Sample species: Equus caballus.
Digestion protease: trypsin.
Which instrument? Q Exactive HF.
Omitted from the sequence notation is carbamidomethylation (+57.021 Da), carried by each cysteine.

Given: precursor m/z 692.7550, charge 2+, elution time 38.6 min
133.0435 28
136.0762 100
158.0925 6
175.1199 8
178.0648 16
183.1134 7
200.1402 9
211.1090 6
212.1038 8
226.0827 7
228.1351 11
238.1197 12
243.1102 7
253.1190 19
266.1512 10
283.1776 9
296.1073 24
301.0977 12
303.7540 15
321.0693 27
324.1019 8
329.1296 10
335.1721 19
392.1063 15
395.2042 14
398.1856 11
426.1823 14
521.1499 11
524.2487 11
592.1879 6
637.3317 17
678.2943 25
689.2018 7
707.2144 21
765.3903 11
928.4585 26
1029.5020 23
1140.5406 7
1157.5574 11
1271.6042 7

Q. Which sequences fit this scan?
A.
1. CCAEADPPACYA (0.99)

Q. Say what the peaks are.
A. {"133.04": "a1", "136.08": "immonium Y", "253.12": "y2", "266.15": "internal-PPA", "296.11": "internal-CY-CO", "321.07": "b2", "324.10": "internal-CY", "329.13": "internal-PAC", "392.11": "b3", "426.18": "internal-PPAC", "521.15": "b4", "592.19": "b5", "678.29": "y6", "689.20": "b6-H2O", "707.21": "b6"}

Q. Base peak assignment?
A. The peak at m/z 136.0762 is the ion immonium Y, which here means the immonium ion of tyrosine.